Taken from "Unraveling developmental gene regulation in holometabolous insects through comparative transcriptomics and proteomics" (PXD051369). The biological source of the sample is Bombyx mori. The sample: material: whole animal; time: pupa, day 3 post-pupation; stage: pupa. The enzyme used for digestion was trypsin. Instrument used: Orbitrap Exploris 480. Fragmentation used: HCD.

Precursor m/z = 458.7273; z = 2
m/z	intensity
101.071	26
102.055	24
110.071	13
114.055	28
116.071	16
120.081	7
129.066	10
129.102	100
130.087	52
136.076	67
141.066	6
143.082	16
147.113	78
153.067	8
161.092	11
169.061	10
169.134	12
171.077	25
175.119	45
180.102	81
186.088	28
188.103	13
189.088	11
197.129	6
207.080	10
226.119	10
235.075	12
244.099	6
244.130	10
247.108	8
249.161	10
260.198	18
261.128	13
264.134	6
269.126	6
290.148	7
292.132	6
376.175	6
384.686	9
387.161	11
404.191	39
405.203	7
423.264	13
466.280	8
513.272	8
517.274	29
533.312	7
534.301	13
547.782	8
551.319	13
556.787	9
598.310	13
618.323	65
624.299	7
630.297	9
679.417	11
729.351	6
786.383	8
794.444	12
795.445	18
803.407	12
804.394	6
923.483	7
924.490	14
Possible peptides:
#1 [Acetyl]-AGQTINDR (confident)
Modified residues: acetylation on the N-terminus | Chemical formula: C36H61N13O15 | Monoisotopic mass: 915.4410 Da | Bonds covered: 7 of 7 | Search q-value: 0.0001 | Precursor neutral mass: 915.440 Da | Stretches of unproven order: none
Interpreted peaks:
101.071	26	immonium Q
102.055	24	unassigned
110.071	13	unassigned
114.055	28	b1
116.071	16	unassigned
120.081	7	unassigned
129.066	10	unassigned
129.102	100	unassigned
130.087	52	unassigned
136.076	67	unassigned
141.066	6	unassigned
143.082	16	a2
147.113	78	unassigned
153.067	8	b2-H2O
161.092	11	unassigned
169.061	10	unassigned
169.134	12	unassigned
171.077	25	b2
175.119	45	y1
180.102	81	unassigned
186.088	28	unassigned
188.103	13	unassigned
189.088	11	unassigned
197.129	6	unassigned
207.080	10	unassigned
226.119	10	unassigned
235.075	12	unassigned
244.099	6	unassigned
244.130	10	unassigned
247.108	8	unassigned
249.161	10	unassigned
260.198	18	unassigned
261.128	13	unassigned
264.134	6	unassigned
269.126	6	unassigned
290.148	7	y2
292.132	6	unassigned
376.175	6	unassigned
384.686	9	unassigned
387.161	11	y3-NH3
404.191	39	y3
405.203	7	unassigned
423.264	13	unassigned
466.280	8	unassigned
513.272	8	b5
517.274	29	y4
533.312	7	unassigned
534.301	13	unassigned
547.782	8	unassigned
551.319	13	unassigned
556.787	9	unassigned
598.310	13	unassigned
618.323	65	y5
624.299	7	unassigned
630.297	9	unassigned
679.417	11	unassigned
729.351	6	y6-NH3
786.383	8	y7-NH3
794.444	12	unassigned
795.445	18	unassigned
803.407	12	y7
804.394	6	unassigned
923.483	7	unassigned
924.490	14	unassigned
Likely also present: IM[Oxidation]STEDKQYLK, charge 3, m/z 457.90; its peaks: y1 147.113, y2 260.198, b2 261.128, y3 423.264, y4 551.319, y5 679.417, y6 794.444, y7 923.483